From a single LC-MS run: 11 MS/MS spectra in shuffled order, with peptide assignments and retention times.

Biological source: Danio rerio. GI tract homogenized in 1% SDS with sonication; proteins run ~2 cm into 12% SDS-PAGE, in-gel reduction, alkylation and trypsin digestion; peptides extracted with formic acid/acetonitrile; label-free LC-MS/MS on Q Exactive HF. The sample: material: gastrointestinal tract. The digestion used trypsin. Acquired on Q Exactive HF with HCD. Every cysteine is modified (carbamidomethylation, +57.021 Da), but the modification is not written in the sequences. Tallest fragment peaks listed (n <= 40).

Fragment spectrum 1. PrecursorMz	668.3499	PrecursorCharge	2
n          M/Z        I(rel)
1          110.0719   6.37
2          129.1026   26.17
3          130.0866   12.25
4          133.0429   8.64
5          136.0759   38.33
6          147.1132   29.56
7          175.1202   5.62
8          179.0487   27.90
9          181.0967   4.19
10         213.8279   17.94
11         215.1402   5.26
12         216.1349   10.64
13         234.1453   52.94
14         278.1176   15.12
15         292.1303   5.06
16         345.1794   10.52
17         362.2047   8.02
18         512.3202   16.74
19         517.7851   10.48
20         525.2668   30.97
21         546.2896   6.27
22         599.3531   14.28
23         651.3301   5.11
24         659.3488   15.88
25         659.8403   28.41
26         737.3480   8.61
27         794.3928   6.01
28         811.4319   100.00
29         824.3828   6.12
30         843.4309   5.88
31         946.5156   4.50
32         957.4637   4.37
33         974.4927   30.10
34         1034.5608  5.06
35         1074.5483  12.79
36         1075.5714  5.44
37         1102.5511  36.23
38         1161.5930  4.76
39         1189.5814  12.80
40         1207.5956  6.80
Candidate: RLIESPDYQSK (99%)
Ion assignments: b7 811.43; y2 234.15; Y immonium 136.08; b9 1102.55; y4 525.27; b8 974.49; y1 147.11; prec-17^2 659.84; y1-18 129.10; b4 512.32; prec-18^2 659.35; b5 599.35; b10 1189.58; y1-17 130.09; y2-18 216.13; y3-17 345.18; y6 737.35; y3 362.20; y7 824.38; YQ internal 292.13; a10 1161.59; b8-17 957.46
tR = 16.3 min

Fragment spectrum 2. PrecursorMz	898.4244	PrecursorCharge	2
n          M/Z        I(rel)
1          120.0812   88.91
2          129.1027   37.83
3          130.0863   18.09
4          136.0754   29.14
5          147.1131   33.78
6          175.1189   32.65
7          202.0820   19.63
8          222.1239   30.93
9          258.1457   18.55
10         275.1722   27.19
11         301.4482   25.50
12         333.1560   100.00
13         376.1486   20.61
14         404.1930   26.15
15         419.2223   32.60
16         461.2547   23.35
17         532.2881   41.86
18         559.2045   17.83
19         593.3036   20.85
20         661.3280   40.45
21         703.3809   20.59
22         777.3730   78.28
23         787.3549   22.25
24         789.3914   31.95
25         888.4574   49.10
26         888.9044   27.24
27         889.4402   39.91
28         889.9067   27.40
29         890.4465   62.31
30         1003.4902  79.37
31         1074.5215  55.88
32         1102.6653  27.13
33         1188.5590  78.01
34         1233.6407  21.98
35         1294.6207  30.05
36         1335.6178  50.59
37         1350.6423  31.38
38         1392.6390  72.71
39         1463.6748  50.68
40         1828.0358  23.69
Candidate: FGQAGFNADVQEAWQK (99%)
Ion assignments: b3 333.16; F immonium 120.08; y8 1003.49; y10 1188.56; y12 1392.64; y9 1074.52; y13 1463.67; b13 1335.62; y7 888.46; y4 532.29; y5 661.33; y1-18 129.10; y1 147.11; y6 789.39; prec-17^2 889.91; y2 275.17; b4 404.19; y3 461.25; y2-17 258.15; y1-17 130.09
tR = 67.9 min

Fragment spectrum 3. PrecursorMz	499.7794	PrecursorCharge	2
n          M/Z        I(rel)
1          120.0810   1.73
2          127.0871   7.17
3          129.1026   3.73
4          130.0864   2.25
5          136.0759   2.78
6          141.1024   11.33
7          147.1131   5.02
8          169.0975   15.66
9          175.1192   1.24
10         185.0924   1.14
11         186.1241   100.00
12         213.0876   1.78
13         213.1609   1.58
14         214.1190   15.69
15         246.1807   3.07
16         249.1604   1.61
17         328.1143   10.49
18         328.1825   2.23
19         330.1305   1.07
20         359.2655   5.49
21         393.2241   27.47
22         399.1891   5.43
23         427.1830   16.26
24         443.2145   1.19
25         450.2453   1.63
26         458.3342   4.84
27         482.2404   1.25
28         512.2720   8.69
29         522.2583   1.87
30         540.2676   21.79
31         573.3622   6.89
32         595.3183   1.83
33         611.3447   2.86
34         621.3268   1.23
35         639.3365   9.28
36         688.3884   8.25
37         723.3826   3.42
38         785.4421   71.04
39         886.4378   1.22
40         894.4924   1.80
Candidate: NVPDDVLVK (99%)
Ion assignments: a2 186.12; y7 785.44; y7^2 393.22; PDDVL internal 540.27; VPDD internal 427.18; b2 214.12; PDD internal 328.11; PDDVLV internal 639.34; y6 688.39; y5 573.36; y3 359.27; y1 147.11; y4 458.33; y1-18 129.10; y2 246.18; y1-17 130.09; PD internal 213.09; VL internal 213.16; DDVL internal 443.21; PD-28 internal 185.09; DDV internal 330.13
tR = 29.3 min

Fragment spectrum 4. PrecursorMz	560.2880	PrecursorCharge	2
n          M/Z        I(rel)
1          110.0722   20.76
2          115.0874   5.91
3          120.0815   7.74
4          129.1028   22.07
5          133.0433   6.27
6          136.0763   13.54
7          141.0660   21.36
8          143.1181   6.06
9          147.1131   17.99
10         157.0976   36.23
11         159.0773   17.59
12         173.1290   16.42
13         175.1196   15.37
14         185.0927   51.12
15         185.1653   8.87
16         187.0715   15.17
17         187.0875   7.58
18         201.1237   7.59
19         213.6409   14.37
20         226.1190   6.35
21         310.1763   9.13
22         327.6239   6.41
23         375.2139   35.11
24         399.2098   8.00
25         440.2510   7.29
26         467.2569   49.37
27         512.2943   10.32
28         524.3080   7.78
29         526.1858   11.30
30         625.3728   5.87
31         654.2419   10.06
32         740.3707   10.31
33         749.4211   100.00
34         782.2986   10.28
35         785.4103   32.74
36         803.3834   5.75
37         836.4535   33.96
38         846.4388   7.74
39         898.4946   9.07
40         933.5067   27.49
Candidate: ADPSPQTIYK (99%)
Ion assignments: y6 749.42; PS internal 185.09; y8^2 467.26; PS-28 internal 157.10; y6^2 375.21; y7 836.45; y8 933.51; y1-18 129.10; y1 147.11; a2 159.08; b2 187.07; Y immonium 136.08; y2 310.18; y4 524.31; PQTI internal 440.25; PQ internal 226.12
Probably co-isolated: HNGGCQQICLLSHR (3+), giving y1 175.12; y3 399.21; y4 512.29; b5 526.19; b6 654.24; b7 782.30; y6 785.41; y7 898.49
tR = 19.2 min

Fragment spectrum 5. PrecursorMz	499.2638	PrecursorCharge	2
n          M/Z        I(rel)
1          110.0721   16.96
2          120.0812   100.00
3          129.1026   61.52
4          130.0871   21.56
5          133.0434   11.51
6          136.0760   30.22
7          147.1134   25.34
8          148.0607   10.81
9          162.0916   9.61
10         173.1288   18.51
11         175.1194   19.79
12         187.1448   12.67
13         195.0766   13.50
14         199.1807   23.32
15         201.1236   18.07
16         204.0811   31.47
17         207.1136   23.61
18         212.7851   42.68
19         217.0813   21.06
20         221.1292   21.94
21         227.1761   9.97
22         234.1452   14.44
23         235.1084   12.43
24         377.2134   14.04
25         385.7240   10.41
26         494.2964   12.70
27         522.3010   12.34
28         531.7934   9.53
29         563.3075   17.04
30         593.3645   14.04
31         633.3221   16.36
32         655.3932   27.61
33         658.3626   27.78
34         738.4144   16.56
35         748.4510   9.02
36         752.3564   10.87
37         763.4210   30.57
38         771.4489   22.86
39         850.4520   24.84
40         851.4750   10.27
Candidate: FSSLTLDSK (99%)
Ion assignments: F immonium 120.08; y1-18 129.10; y7 763.42; y1 147.11; y8 850.45; a2 207.11; y1-17 130.09; y5 563.31; y2 234.15; b2 235.11
tR = 31.6 min

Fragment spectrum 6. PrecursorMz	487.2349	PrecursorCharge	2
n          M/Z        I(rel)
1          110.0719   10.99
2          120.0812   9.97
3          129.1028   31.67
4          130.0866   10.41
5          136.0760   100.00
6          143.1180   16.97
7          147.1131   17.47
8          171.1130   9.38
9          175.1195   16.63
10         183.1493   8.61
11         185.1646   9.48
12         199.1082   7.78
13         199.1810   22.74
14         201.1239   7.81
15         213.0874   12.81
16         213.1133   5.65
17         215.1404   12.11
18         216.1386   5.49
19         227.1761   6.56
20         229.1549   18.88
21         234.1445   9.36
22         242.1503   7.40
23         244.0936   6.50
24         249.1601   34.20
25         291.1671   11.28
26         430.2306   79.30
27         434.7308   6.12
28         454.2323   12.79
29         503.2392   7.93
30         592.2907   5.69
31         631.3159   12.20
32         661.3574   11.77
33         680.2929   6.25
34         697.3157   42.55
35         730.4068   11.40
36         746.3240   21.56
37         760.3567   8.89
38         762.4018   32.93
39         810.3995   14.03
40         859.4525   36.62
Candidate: YLNEYGSK (99%)
Ion assignments: Y immonium 136.08; y6 697.32; a2 249.16; y1-18 129.10; y1 147.11; y7 810.40; y4 454.23; y3 291.17; y1-17 130.09; y2 234.14; y6-17 680.29
tR = 13.3 min

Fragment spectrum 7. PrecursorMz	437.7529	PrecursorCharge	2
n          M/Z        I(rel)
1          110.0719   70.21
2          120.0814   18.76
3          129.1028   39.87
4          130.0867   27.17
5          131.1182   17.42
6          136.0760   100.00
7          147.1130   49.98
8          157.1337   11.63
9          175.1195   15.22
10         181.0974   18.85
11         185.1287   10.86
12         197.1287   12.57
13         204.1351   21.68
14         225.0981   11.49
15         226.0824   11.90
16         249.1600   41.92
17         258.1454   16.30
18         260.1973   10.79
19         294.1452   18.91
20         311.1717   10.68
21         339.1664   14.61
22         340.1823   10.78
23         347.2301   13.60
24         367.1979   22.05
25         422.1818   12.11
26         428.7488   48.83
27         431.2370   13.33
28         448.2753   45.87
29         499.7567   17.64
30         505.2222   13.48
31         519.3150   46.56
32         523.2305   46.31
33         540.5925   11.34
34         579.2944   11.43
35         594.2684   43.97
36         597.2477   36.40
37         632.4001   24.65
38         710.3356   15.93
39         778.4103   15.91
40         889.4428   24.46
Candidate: QNLATSIK (99%)
Ion assignments: y1 147.11; prec-18^2 428.75; y5 519.32; y4 448.28; y1-18 129.10; y1-17 130.09; y6 632.40; b3-17 339.17; y3 347.23; b2-17 226.08; b2-18 225.10; y2 260.20
tR = 13.6 min

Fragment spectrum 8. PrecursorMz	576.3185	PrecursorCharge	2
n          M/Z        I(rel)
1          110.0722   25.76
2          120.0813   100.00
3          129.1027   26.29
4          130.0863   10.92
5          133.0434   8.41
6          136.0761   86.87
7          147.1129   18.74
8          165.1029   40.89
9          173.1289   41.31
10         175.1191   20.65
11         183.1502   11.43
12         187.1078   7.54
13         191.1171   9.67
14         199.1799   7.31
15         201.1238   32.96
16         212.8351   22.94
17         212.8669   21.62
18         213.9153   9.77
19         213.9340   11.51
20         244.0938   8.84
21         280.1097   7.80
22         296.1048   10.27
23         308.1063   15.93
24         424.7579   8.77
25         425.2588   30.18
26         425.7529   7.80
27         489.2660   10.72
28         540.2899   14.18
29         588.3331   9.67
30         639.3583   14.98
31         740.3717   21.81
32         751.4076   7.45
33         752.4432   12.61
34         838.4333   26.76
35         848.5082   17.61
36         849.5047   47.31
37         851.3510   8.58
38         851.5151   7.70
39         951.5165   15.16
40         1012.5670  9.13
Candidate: SLLSYVVQDK (99%)
Ion assignments: Y immonium 136.08; a2 173.13; b2 201.12; y7 838.43; y1-18 129.10; y1 147.11; y8 951.52; y1-17 130.09; y4 489.27; y5 588.33; y6 751.41
tR = 64.3 min

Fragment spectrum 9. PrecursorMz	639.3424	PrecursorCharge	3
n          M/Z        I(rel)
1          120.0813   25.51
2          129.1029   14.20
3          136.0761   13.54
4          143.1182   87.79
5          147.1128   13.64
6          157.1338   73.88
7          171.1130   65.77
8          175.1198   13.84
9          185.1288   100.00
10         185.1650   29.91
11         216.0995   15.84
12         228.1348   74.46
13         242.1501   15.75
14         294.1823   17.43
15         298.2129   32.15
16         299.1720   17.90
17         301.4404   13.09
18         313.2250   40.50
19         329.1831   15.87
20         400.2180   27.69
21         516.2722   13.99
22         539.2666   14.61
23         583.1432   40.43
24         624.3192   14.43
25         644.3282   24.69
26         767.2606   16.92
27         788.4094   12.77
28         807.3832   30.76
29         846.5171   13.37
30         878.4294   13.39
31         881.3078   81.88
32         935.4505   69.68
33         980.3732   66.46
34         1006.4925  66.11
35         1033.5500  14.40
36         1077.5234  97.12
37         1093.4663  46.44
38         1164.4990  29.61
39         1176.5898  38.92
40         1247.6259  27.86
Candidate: VAGISGALAVAAGAYGAHGFR (99%)
Ion assignments: AL internal 185.13; y11 1077.52; a2 143.12; b3 228.13; AL-28 internal 157.13; y9 935.45; y10 1006.49; b2 171.11; y12 1176.59; y7 807.38; y13 1247.63; F immonium 120.08; y6 644.33; VAAG internal 299.17; AGIS internal 329.18; SGA internal 216.10; AGI internal 242.15; y11^2 539.27; y13^2 624.32; y4 516.27; y1 175.12; Y immonium 136.08; y8 878.43; y17^2 788.41
tR = 73.9 min

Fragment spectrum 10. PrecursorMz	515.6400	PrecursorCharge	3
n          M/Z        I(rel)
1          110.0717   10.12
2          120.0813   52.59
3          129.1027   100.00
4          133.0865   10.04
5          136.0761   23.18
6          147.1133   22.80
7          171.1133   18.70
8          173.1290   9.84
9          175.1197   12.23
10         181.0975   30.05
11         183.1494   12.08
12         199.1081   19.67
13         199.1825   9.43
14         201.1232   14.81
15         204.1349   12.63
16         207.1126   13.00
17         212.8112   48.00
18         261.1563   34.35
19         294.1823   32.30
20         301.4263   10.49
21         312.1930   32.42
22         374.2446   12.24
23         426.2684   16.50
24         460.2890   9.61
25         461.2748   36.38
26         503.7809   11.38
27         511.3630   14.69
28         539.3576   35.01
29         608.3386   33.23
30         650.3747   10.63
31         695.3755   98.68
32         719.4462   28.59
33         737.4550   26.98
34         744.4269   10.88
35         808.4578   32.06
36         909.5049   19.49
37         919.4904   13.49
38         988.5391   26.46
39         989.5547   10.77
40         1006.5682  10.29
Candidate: KVPTLPTISFSLGGK (99%)
Ion assignments: y1-18 129.10; y7 695.38; F immonium 120.08; y5 461.27; b5 539.36; y3 261.16; y6 608.34; PTL internal 312.19; PTL-18 internal 294.18; y8 808.46; PT-18 internal 181.10; b7-18 719.45; b7 737.46; y10-18 988.54; y1 147.11; PT internal 199.11; y9 909.50; LG internal 171.11; b4 426.27; IS internal 201.12; a5 511.36; y2 204.13; y4 374.24; y10^2 503.78; y13-18^2 650.37; y10 1006.57; IS-28 internal 173.13; b9-18^2 460.29
tR = 70.5 min

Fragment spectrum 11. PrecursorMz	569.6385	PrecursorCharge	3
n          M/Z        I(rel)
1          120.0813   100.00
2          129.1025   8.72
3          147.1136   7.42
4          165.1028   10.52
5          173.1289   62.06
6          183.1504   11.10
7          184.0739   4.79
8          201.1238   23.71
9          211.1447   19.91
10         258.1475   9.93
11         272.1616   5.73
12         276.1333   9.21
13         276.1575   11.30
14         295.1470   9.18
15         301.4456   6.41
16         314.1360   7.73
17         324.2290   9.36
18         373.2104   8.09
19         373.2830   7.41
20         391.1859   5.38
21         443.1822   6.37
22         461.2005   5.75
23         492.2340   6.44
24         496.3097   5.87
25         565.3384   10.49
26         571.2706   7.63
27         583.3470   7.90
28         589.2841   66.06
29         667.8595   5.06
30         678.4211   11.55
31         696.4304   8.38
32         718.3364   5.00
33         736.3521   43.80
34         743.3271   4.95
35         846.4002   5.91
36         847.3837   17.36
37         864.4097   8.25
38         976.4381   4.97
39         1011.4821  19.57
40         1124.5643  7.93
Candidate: TVATPLLFQFPTDEK (99%)
Ion assignments: F immonium 120.08; y5 589.28; a2 173.13; y6 736.35; b2 201.12; PL internal 211.14; y8 1011.48; y7-17 847.38; b7-18 678.42; y2 276.16; PL-28 internal 183.15; b6-18 565.34; y2-18 258.15; PLL internal 324.23; FQ internal 276.13; y5^2 295.15; y1-18 129.10; b7 696.43; y7 864.41; b4 373.21; y9 1124.56; b6 583.35; PTD internal 314.14; y5-18 571.27; y1 147.11; y4 492.23; PTDE internal 443.18; y7-18 846.40; b3 272.16; y3 391.19; y11^2 667.86; y6-18 718.34
tR = 72.4 min